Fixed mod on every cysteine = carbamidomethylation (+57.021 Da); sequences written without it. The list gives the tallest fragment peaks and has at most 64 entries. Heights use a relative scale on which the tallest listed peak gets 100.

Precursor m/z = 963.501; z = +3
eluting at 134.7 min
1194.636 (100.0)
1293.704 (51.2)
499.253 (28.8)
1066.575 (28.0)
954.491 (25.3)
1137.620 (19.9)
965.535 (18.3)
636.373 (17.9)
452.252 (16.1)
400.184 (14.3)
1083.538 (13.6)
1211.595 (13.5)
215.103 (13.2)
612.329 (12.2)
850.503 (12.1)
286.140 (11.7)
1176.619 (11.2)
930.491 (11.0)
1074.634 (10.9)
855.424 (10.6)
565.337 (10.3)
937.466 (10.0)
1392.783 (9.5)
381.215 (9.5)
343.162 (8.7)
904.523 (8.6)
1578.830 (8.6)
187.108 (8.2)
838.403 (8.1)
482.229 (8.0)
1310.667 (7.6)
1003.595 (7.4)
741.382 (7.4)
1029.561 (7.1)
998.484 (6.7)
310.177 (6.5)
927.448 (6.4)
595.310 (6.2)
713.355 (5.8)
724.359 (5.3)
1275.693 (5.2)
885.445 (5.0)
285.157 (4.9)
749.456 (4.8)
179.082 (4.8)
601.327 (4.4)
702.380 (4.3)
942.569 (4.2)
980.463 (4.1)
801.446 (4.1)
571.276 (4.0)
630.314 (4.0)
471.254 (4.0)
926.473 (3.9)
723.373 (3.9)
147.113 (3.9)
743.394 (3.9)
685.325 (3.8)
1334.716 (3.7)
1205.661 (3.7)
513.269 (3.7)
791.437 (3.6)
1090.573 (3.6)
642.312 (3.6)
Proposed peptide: DVANVLENVEQVDAVVGATDTIALAAYK [99%]
Modified residues: none
Monoisotopic mass: 2887.4815 Da
Intensity explained: 80%
Cleavages seen: 25 of 27
Order not fixed by the main ion series: D1-V2, D13-A14
Annotated peaks:
- y1, 147.113
- a2, 187.108
- b2, 215.103
- int VAN, 285.157
- b3, 286.140
- y2, 310.177
- int ENV, 343.162
- y3, 381.215
- b4, 400.184
- y4, 452.252
- a5, 471.254
- b5-17, 482.229
- b5, 499.253
- y5, 565.337
- b6-17, 595.310
- b6, 612.329
- y6, 636.373
- b7-18, 723.373
- b7-17, 724.359
- b7, 741.382
- y7, 749.456
- b8-17, 838.403
- y8, 850.503
- b8, 855.424
- b9-17, 937.466
- b9, 954.491
- y9, 965.535
- y10, 1066.575
- b10, 1083.538
- y11, 1137.620
- y12-18, 1176.619
- y12, 1194.636
- b11, 1211.595
- y13-18, 1275.693
- y13, 1293.704
- b12, 1310.667
- y14, 1392.783
- y16, 1578.830

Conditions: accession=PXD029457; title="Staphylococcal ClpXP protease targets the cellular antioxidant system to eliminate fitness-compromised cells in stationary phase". Source species: Staphylococcus aureus. 100 µg protein reduced (DTT), alkylated (iodoacetamide), trypsin digested, C18 cleaned; 500 ng on 50 cm PepMap C18 nanoLC, 155 min gradient; Orbitrap Fusion Lumos DDA, HCD, MS1 120k, MS2 30k. Proteins were subjected to digestion with trypsin. Acquisition instrument: Orbitrap Fusion Lumos.